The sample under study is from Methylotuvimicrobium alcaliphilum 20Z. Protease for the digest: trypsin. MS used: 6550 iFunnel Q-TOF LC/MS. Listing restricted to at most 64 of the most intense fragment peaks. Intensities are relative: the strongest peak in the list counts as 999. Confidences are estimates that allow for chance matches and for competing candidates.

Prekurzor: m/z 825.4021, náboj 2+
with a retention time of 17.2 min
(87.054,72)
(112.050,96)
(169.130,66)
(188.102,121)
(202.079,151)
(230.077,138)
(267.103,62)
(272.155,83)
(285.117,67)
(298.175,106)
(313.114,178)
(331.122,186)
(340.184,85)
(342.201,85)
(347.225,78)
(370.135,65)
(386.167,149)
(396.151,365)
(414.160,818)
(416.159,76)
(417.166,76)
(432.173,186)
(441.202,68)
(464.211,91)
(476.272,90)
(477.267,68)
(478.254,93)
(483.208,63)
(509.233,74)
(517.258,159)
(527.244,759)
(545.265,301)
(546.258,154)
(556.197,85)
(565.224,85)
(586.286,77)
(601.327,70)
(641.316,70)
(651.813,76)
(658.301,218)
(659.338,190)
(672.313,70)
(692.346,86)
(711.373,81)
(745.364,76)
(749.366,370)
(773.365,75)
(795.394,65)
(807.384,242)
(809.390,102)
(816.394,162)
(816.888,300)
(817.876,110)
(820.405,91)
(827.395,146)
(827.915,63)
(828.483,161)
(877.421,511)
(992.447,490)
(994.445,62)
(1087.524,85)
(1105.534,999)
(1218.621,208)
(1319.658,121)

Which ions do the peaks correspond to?
y3 +SIK at 347.225; y4 +E at 476.272; y6 +TD at 692.346; y7 +G at 749.366; y8 +A at 820.405; y9 +G at 877.421; y10 +D at 992.447; y11 +I at 1105.534; y12 +I at 1218.621; y13 +T at 1319.658; b2 +DN at 230.077; b3 +T at 331.122; b4 +T at 432.173; b5 +I at 545.265; b7 +ID at 773.365; y11-H2O at 1087.524; y13-NH3^2 at 651.813; b3-H2O at 313.114; b4-H2O at 414.160; b5-H2O at 527.244; b6-NH3 at 641.316; a2 at 202.079; a5 at 517.258; precursor-H2O^2 at 816.394; precursor-NH3^2 at 816.888; IID internal at 342.201; imm N at 87.054

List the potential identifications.
1) DNTTIIDGAGTDESIK (strong)

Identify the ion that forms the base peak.
That peak, m/z 1105.534, is y11: the last 11 residues (IDGAGTDESIK), charge 1+.

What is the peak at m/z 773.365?
m/z 773.365 is assigned as b7, that is, the first 7 residues (DNTTIID), charge 1+.